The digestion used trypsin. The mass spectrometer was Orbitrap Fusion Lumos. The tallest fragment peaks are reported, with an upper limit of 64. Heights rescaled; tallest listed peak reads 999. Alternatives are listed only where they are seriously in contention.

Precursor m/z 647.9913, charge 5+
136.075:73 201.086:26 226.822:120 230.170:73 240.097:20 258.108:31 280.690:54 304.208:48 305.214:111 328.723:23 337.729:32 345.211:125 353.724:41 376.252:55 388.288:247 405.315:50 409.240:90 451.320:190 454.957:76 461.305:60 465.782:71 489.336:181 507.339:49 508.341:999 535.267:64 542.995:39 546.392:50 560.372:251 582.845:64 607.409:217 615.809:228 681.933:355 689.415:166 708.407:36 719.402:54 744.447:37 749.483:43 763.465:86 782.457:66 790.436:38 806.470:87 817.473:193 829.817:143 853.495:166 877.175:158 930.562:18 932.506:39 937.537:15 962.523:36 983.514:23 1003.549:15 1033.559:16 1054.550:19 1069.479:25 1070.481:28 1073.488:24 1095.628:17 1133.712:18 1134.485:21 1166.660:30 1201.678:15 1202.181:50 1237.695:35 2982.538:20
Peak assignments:
451.320	y(1) +K[+304.2071]
508.341	y(2) +G
607.409	y(3) +V
304.208	y(3)^2+
749.483	y(5) +AA
937.537	y(13)^2+
376.252	b(1) +[+304.2071]-A
489.336	b(2) +I
560.372	b(3) +A
689.415	b(4) +E
817.473	b(5) +Q
930.562	b(6) +L
681.933	b(7)^2+ +K[+304.2071]
763.465	b(8)^2+ +Y
782.457	b(13)^3+
829.817	b(15)^3+ +AA
853.495	b(16)^3+ +A
877.175	b(17)^3+ +A
201.086	internal AE
240.097	internal EQ-H2O
258.108	internal EQ
546.392	internal LK[+304.2071]
719.402	internal GNK[+304.2071]D
136.075	imm. Y
305.214	intact tag
Rank 1: [+304.2071]-AIAEQLK[+304.2071]YTGNK[+304.2071]DAAAAVGK[+304.2071] (0.99)
PTMs: a TMTpro tag on the N-terminus, a TMTpro tag on K7, a TMTpro tag on K12 and a TMTpro tag on K20 | Chemical formula: C120[13C]28H247N29[15N]8O41 | Bond coverage: 14 of 19 | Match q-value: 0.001 | Neutral mass: 3234.920 Da